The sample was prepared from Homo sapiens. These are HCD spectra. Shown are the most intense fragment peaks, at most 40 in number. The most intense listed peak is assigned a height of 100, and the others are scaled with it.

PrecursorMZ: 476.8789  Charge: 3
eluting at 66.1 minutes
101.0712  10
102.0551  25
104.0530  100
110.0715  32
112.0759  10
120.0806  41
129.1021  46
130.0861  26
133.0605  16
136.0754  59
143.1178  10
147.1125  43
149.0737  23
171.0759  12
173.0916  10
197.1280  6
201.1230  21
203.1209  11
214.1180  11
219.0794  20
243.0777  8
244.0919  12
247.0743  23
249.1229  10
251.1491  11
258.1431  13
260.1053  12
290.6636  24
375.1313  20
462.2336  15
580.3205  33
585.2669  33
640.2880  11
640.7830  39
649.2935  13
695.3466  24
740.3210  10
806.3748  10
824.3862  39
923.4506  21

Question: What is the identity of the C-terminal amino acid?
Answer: The residue is lysine (K).

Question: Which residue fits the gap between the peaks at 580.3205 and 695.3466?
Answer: The distance between the peaks is 115.0261, which fits the residue mass of aspartate (D), 115.0269.

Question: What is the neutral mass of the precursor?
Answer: Result 1427.615 Da; calc: (m/z − 1.00728) × 3.

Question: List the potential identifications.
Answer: MQDMVEDYRNK
Probability: 0.99

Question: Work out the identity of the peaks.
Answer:
101.0712	Imm-Q
102.0551	Imm-E
104.0530	Imm-M
129.1021	y1-H2O
130.0861	y1-NH3
136.0754	Imm-Y
147.1125	y1
219.0794	int DM-CO
243.0777	b2-NH3
244.0919	int QD
247.0743	int DM
260.1053	b2
290.6636	y4 2+
375.1313	b3
462.2336	y7 2+
580.3205	y4
585.2669	y9 2+
640.2880	y10-H2O 2+
640.7830	y10-NH3 2+
649.2935	y10 2+
695.3466	y5
806.3748	y6-H2O
824.3862	y6
923.4506	y7

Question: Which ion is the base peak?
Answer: The ion at m/z 104.0530 is Imm-M, corresponding to the immonium ion of methionine.